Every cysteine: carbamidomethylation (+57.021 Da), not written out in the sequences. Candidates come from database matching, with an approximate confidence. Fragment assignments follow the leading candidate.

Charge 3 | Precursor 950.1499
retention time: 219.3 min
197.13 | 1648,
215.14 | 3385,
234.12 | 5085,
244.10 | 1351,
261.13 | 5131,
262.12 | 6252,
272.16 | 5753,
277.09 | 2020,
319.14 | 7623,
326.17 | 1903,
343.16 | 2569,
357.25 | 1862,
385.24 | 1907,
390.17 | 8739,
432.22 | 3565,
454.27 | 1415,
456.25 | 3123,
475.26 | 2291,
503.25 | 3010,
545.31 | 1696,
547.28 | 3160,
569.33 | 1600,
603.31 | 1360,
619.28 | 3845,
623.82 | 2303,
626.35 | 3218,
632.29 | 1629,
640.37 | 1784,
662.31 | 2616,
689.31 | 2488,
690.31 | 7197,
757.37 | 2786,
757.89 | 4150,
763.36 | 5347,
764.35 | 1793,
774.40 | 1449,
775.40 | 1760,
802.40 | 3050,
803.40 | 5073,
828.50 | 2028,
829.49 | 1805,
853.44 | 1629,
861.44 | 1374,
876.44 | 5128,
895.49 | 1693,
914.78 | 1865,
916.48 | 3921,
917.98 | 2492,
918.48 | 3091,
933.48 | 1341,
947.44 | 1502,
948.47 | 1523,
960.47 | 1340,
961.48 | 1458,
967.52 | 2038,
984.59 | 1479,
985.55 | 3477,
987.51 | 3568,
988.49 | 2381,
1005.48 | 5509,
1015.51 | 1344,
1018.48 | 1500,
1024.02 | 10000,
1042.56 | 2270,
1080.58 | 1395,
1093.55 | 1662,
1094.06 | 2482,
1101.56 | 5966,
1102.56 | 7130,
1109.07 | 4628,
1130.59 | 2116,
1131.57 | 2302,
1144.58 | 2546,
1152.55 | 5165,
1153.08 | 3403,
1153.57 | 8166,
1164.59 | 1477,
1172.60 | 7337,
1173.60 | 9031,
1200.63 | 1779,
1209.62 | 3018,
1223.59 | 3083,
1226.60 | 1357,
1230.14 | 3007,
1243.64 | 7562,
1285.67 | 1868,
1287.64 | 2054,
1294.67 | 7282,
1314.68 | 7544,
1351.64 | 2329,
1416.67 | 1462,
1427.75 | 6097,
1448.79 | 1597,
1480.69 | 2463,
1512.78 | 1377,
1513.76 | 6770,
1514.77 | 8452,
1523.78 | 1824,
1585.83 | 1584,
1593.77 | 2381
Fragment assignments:
y5 547.28
y6 662.31
y7 763.36
y8 876.44
y9 1005.48
y10 1152.55
y11 1223.59
y12 1351.64
y13 1480.69
y14 1593.77
y15++ 861.44
y16++ 917.98
y18++ 1024.02
y20++ 1109.07
y21++ 1173.60
y22++ 1230.14
y23++ 1294.67
b2 261.13
b3 390.17
b4 503.25
b5 632.29
b6 689.31
b7 802.40
b19++ 1094.06
y18-NH3++ 1015.51
y21-H2O++ 1164.59
b2-CH4SO 197.13
b3-CH4SO 326.17
a4 475.26
a7 774.40
internal-PDLK 454.27
y16++ 13C 918.48
Rank 1: IM(ox)EIEGLPDLKLEQAFELTDATAER
Certainty: 0.99
Error: +2.3 ppm; Cleavages seen: 18 of 24; Neutral mass: 2847.428 Da

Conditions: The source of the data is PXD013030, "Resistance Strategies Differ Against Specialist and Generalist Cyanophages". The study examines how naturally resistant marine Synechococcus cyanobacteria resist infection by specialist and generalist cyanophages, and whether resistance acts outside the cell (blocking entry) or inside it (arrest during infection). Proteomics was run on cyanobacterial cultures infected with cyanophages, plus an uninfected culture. Sample conditions: organism: Synechococcus; treatment: cyanophage infection. Enzyme used for proteolysis: trypsin. For these measurements the instrument was Q Exactive and fragmentation was done by HCD.